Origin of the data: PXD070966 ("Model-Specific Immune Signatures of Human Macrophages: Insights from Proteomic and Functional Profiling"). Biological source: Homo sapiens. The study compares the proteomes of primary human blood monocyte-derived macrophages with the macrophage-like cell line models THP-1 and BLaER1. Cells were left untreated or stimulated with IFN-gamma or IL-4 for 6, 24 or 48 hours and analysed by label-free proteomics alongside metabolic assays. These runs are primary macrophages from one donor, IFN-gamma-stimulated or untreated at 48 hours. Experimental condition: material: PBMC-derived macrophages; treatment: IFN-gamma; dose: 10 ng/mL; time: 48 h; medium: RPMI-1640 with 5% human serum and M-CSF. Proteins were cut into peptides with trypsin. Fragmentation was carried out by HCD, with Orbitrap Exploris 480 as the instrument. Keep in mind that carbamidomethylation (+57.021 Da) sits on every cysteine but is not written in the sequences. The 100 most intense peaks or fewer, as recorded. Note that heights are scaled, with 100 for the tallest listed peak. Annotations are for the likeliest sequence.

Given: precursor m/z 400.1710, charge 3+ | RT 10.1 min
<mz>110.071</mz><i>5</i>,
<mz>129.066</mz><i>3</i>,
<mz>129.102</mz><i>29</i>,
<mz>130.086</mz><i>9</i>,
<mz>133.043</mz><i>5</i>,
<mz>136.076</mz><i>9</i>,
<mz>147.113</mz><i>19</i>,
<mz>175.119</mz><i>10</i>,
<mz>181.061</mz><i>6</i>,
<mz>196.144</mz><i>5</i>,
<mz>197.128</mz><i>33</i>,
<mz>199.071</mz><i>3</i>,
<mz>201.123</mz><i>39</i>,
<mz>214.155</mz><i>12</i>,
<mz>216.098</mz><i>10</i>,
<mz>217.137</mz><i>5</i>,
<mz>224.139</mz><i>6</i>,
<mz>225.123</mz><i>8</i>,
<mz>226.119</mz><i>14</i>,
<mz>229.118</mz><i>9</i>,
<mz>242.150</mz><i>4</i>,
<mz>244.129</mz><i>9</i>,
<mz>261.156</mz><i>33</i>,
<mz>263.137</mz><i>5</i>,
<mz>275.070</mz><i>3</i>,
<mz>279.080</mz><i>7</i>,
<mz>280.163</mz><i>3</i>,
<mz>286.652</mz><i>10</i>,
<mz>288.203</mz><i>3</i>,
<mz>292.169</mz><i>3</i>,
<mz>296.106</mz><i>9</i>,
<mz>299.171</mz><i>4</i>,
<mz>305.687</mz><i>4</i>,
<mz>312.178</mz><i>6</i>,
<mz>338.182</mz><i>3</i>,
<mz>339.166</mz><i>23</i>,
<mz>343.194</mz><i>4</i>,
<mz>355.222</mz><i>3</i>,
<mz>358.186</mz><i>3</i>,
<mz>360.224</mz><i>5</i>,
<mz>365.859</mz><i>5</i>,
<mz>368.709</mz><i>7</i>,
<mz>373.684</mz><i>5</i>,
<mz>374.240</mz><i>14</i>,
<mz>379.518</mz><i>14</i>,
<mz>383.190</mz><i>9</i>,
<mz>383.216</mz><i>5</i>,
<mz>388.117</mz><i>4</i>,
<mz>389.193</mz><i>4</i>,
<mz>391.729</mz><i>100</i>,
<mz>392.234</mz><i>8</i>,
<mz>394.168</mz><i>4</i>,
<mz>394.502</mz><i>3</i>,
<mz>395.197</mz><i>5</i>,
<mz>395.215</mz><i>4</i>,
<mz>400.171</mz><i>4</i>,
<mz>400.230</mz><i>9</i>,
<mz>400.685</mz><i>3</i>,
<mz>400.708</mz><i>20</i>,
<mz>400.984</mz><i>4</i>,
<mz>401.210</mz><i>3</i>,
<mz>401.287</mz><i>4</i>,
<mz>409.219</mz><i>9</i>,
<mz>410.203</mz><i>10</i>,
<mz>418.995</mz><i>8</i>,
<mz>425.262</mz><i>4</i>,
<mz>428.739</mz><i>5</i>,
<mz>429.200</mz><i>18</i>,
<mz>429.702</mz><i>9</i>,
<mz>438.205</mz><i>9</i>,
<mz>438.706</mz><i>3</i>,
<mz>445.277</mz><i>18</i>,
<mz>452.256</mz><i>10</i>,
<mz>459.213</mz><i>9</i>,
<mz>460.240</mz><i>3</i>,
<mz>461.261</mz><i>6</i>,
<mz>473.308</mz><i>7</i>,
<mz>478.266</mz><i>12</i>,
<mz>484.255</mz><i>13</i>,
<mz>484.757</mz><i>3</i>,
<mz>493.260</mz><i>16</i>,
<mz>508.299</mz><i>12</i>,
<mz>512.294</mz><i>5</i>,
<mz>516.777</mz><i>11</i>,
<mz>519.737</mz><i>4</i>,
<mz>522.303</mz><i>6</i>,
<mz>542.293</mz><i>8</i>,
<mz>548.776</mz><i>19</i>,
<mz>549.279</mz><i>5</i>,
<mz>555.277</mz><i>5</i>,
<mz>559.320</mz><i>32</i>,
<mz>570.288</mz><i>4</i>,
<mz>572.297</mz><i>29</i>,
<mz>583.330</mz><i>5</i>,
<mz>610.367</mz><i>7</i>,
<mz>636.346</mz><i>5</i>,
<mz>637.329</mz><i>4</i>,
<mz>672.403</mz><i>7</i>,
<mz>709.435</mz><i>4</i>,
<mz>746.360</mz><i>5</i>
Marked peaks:
y1+ +R 175.119
y2+ +L 288.203
y3+ +H 425.262
y4+ +S 512.294
y5+ +A 583.330
y5++ 292.169
y6+ +M[Dioxidation] 746.360
y6++ 373.684
y7++ +E 438.205
y8++ +Y 519.737
y7-H2O++ 429.200
a1+ 133.043
a2+ 296.106
precursor-H2O+++ 394.168
precursor+++ 400.171
imm. H 110.071
imm. Y 136.076
precursor-H2O+++ M+1 394.502
y7-H2O++ M+1 429.702
y7++ M+1 438.706
Proposed sequence: CYEM[Dioxidation]ASHLR
P(correct): 40%
Alternatives: something else, 60%